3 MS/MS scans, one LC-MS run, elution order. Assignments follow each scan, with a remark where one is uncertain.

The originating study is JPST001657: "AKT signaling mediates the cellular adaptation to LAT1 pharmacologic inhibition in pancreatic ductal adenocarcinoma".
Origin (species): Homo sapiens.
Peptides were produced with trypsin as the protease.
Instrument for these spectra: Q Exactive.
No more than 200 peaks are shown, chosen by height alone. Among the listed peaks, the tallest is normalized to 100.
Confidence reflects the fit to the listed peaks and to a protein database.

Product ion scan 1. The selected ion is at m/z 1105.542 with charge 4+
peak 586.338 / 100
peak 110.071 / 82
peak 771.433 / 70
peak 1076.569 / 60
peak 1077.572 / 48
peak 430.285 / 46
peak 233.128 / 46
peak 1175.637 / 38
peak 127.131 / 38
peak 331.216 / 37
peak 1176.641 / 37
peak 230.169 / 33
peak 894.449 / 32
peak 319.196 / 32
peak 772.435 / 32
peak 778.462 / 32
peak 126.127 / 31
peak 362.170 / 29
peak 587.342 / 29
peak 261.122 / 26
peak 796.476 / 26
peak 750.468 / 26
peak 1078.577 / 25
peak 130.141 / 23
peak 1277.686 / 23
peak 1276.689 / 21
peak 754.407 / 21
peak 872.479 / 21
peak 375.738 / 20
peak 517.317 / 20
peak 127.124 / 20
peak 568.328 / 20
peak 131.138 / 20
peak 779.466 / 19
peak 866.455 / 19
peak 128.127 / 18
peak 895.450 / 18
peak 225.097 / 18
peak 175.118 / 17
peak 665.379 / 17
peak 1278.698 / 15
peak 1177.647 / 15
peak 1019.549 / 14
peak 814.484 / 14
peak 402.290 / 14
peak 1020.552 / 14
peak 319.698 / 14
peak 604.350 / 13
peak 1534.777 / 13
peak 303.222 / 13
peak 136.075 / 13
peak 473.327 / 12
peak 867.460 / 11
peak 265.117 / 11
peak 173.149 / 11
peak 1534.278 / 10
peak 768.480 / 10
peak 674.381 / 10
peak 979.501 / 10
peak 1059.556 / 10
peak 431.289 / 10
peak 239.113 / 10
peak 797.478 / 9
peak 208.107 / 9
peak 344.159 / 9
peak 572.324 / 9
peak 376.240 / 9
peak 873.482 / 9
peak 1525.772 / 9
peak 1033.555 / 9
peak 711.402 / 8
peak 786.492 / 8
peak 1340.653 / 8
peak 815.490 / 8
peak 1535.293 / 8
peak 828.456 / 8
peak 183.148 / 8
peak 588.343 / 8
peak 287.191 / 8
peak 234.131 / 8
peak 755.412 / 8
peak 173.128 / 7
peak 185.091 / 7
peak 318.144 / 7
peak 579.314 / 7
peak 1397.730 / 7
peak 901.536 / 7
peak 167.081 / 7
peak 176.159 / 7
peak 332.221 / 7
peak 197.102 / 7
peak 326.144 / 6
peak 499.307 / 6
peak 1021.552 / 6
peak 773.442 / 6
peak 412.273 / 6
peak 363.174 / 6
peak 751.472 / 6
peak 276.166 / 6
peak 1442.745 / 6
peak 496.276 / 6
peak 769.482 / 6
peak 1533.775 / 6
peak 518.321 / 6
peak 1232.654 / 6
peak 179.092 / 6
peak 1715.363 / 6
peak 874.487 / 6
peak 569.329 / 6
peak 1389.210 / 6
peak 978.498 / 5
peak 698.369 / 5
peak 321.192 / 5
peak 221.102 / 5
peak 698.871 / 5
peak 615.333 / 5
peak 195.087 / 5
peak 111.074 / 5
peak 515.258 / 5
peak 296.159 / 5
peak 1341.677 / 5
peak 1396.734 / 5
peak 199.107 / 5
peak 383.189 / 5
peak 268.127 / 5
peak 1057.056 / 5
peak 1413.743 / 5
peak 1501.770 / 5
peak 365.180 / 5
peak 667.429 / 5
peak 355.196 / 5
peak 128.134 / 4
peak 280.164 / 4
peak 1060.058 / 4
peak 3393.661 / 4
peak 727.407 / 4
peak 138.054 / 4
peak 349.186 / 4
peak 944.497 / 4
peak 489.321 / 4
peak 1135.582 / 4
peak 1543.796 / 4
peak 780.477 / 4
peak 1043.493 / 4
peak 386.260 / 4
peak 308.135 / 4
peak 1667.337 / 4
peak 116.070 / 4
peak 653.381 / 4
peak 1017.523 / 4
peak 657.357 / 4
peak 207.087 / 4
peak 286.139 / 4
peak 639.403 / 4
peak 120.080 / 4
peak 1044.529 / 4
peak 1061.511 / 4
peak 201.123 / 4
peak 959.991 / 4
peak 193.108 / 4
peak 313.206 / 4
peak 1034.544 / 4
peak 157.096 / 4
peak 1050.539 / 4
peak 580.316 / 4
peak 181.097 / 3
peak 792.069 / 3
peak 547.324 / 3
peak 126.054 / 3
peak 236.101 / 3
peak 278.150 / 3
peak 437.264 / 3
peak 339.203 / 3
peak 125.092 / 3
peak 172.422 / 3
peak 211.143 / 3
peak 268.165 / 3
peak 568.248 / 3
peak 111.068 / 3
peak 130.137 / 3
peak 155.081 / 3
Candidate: (tmt)-TVSSPIPYT(ph)PSPSSS(ph)RPISPGLSYASHTVGFTPPTSLTR
Match confidence: 0.15
Other contenders: (tmt)-TVSSPIPYT(ph)PSPSS(ph)SRPISPGLSYASHTVGFTPPTSLTR [0.15]; (tmt)-TVSSPIPYTPSPSSS(ph)RPIS(ph)PGLSYASHTVGFTPPTSLTR [0.10]; (tmt)-TVSSPIPYTPSPSS(ph)SRPIS(ph)PGLSYASHTVGFTPPTSLTR [0.10]
Peaks accounted for for the leading candidate: b4-18 (586.338), H immonium (110.071), y7 (771.433), y10 (1076.569), y10 isotope (1077.572), b2 (430.285), int PY-28 (233.128), y11 (1175.637), tag reporter (127.131), b1 (331.216), y11 isotope (1176.641), tag ion (230.169), y7 isotope (772.435), tag reporter (126.127), b4-18 isotope (587.342), int PY (261.122), b6-18 (796.476), y10 2nd isotope (1078.577), tag reporter (130.141), y12 isotope (1277.686), y12 (1276.689), y7-17 (754.407), y8 (872.479), b3 (517.317), tag reporter (127.124), tag reporter (131.138), tag reporter (128.127), int SH (225.097), y1 (175.118), y12 2nd isotope (1278.698), y11 2nd isotope (1177.647), y9 (1019.549), b6 (814.484), a2 (402.290), y9 isotope (1020.552), b4 (604.350), y30-98^2+ 2nd isotope (1534.777), a1 (303.222), Y immonium (136.075), y30-98^2+ isotope (1534.278), y6 (674.381), b2 isotope (431.289), int HT (239.113), b6-18 isotope (797.478), y8 isotope (873.482), a6 (786.492), b6 isotope (815.490), int PI-28 (183.148), b4-18 2nd isotope (588.343), int PY-28 isotope (234.131), y7-17 isotope (755.412), int IS-28 (173.128), int SP (185.091), y11-18^2+ (579.314), int SP-18 (167.081), b1 isotope (332.221), int SH-28 (197.102), int SHT (326.144), b3-18 (499.307), y9 2nd isotope (1021.552), y7 2nd isotope (773.442), b2-18 (412.273), y2 (276.166), int PPTSL (496.276), y30-98^2+ (1533.775), b3 isotope (518.321), y8 2nd isotope (874.487), y13-18^2+ (698.369), int HT-18 (221.102), y13-18^2+ isotope (698.871), H immonium isotope (111.074), int TPP (296.159), int TP (199.107), int PPTS (383.189), int PTS-18 (268.127), y13 (1413.743), int ISPG (355.196), tag reporter (128.134), y5-18^2+ (280.164), a3 (489.321), int SHT-18 (308.135), y6-17 (657.357), int SH-18 (207.087), int PTS (286.139), F immonium (120.080), int IS (201.123), int VG (157.096), int TP-18 (181.097), int TPP-18 (278.150), int PI (211.143), int PGL (268.165), tag reporter (130.137), int PG (155.081)

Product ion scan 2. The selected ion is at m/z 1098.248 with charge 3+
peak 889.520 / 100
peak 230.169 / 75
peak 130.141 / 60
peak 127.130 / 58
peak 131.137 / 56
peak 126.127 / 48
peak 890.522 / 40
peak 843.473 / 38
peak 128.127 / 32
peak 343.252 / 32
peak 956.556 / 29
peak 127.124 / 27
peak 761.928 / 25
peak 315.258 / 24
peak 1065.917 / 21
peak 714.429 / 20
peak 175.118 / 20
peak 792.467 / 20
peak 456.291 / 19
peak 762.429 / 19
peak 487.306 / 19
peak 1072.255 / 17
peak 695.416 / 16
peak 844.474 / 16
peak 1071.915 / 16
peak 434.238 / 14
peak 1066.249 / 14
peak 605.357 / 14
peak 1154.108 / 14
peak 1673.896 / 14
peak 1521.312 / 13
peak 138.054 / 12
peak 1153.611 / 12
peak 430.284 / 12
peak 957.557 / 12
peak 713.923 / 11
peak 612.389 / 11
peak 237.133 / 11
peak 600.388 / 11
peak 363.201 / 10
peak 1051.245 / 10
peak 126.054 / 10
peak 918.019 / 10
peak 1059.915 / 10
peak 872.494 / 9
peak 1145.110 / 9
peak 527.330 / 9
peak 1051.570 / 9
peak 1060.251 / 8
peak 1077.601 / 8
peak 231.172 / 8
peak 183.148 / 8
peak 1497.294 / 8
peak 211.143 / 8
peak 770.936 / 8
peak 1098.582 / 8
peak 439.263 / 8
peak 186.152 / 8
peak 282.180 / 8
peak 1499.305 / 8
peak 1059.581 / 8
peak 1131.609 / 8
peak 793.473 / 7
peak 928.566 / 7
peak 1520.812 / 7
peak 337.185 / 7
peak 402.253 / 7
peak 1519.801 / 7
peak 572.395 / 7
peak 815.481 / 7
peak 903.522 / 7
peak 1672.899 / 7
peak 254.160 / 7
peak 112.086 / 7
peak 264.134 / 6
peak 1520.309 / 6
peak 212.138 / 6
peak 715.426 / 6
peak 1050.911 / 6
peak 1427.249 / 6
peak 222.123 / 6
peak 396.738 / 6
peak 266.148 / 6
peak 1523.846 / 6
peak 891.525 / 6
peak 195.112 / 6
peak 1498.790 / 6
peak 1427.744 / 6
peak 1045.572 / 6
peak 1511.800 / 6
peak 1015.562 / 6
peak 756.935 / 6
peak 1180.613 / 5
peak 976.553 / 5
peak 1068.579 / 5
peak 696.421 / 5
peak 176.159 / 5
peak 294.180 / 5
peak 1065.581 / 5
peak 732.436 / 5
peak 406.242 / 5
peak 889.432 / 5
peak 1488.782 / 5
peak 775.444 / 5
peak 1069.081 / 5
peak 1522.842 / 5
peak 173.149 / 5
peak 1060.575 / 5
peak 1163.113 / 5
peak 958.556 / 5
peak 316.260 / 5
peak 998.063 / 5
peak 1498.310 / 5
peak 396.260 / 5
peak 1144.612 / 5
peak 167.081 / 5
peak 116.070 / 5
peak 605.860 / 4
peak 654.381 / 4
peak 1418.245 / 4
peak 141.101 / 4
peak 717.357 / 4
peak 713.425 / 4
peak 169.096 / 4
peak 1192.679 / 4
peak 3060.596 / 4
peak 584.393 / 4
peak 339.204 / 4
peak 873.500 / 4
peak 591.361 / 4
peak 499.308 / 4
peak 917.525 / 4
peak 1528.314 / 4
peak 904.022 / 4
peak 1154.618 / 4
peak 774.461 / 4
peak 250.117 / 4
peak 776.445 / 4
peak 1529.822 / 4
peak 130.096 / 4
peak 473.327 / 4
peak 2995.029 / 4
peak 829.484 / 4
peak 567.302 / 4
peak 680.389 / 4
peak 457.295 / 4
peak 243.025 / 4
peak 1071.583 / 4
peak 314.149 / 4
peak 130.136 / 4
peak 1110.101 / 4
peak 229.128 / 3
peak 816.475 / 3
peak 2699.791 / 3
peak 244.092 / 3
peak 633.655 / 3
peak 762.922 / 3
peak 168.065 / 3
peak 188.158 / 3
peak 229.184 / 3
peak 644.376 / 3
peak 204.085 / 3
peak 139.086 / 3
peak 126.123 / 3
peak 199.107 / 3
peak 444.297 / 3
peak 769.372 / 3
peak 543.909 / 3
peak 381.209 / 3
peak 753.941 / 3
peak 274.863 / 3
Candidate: (tmt)-LSGINEIPRPFS(ph)PPVTSNTSPPPAAPLAR
Match confidence: 0.80
Other contenders: (tmt)-LSGINEIPRPFSPPVTS(ph)NTSPPPAAPLAR [0.10]; (tmt)-LSGINEIPRPFSPPVT(ph)SNTSPPPAAPLAR [0.05]
Peaks accounted for for the leading candidate: y9 (889.520), tag ion (230.169), tag reporter (130.141), tag reporter (127.130), tag reporter (131.137), tag reporter (126.127), y9 isotope (890.522), b6 (843.473), tag reporter (128.127), b1 (343.252), b7 (956.556), tag reporter (127.124), b12-98^2+ (761.928), a1 (315.258), b5 (714.429), y1 (175.118), y8 (792.467), y4 (456.291), b12-98^2+ isotope (762.429), b3 (487.306), y7 (695.416), b6 isotope (844.474), int PPPAA (434.238), b9^2+ (605.357), b20-98^2+ isotope (1154.108), b20-98^2+ (1153.611), b2 (430.284), b7 isotope (957.557), b4 (600.388), int PPPA (363.201), y9-17 (872.494), y5 (527.330), y11 (1077.601), tag ion isotope (231.172), int IP-28 (183.148), int IP (211.143), y4-17 (439.263), int APL (282.180), y11-18 (1059.581), y8 isotope (793.473), a7 (928.566), int PPAA (337.185), a4 (572.395), a6 (815.481), y17 (1672.899), int PR (254.160), R-17 immonium (112.086), b5 isotope (715.426), y8^2+ (396.738), int PPA (266.148), b12-98 isotope (1523.846), y9 2nd isotope (891.525), int PP (195.112), y10 (976.553), y7 isotope (696.421), int PPV (294.180), parent-98^3+ (1065.581), y8-17 (775.444), b12-98 (1522.842), y11-18 isotope (1060.575), b7 2nd isotope (958.556), a1 isotope (316.260), b9^2+ isotope (605.860), int PA-28 (141.101), int PA (169.096), b9-17 (1192.679), y9-17 isotope (873.500), b20-98^2+ 2nd isotope (1154.618), y8-17 isotope (776.445), y4 isotope (457.295), tag reporter (130.136), b19-98^2+ (1110.101), y2-17 (229.128), int NE (244.092), tag reporter (126.123)

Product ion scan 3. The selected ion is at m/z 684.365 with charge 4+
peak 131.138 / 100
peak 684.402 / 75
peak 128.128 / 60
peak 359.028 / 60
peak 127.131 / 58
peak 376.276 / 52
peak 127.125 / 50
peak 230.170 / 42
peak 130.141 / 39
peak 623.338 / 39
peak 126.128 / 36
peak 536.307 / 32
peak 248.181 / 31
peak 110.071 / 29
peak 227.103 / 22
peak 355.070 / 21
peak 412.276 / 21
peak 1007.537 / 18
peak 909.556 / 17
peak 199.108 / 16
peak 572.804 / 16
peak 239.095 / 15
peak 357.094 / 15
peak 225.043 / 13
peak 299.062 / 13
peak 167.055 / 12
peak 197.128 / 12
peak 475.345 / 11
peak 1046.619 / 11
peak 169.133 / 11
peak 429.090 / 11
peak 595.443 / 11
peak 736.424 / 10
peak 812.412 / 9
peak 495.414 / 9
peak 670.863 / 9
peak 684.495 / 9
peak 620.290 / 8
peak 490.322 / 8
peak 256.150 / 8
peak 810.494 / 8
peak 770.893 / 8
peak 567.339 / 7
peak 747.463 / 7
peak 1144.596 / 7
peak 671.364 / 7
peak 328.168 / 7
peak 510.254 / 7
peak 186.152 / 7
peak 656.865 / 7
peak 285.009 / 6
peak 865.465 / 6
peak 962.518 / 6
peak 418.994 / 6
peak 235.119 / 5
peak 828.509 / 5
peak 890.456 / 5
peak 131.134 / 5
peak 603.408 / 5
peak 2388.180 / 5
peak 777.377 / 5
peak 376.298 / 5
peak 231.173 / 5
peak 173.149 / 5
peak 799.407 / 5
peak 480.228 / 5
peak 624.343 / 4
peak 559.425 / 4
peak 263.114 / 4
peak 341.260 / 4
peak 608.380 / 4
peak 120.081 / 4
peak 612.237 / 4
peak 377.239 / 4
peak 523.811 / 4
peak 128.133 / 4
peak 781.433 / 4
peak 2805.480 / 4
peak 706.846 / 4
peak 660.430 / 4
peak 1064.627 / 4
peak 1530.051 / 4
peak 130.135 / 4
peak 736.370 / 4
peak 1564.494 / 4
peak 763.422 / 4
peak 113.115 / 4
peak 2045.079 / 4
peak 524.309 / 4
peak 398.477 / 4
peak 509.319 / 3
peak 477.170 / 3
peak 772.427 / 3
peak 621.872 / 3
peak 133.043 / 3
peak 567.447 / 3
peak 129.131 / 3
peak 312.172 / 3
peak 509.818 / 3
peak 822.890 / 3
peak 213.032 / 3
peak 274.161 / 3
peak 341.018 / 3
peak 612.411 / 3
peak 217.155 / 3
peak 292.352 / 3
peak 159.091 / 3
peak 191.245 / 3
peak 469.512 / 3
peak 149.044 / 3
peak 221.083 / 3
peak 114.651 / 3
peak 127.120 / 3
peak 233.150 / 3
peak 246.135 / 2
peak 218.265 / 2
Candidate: (tmt)-LS(ph)PTSLVHPVMSTLPELSC(cam)K(tmt)
Match confidence: 0.99
Other contenders: nothing close
Calculated monoisotopic mass: 2733.4252 Da
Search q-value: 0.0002
Peaks accounted for: tag reporter (131.138), tag reporter (128.128), tag reporter (127.131), y1 (376.276), tag reporter (127.125), tag ion (230.170), tag reporter (130.141), y3 (623.338), tag reporter (126.128), y2 (536.307), H immonium (110.071), b2-98 (412.276), b7 (1007.537), b7-98 (909.556), b8^2+ (572.804), b8-98 (1046.619), y4 (736.424), b10^2+ (670.863), b6-98 (810.494), b12-18^2+ (770.893), b8 (1144.596), b10^2+ isotope (671.364), int PVM (328.168), b2 (510.254), y5 (865.465), y6 (962.518), b6-18 (890.456), tag reporter (131.134), b5-18 (777.377), tag ion isotope (231.173), y3 isotope (624.343), b8-98^2+ (523.811), tag reporter (128.133), b13-98^2+ (781.433), tag reporter (130.135), b8-98^2+ isotope (524.309), b10-98^2+ (621.872), C(cam) immonium (133.043), tag reporter (129.131), y3^2+ (312.172), tag reporter (127.120)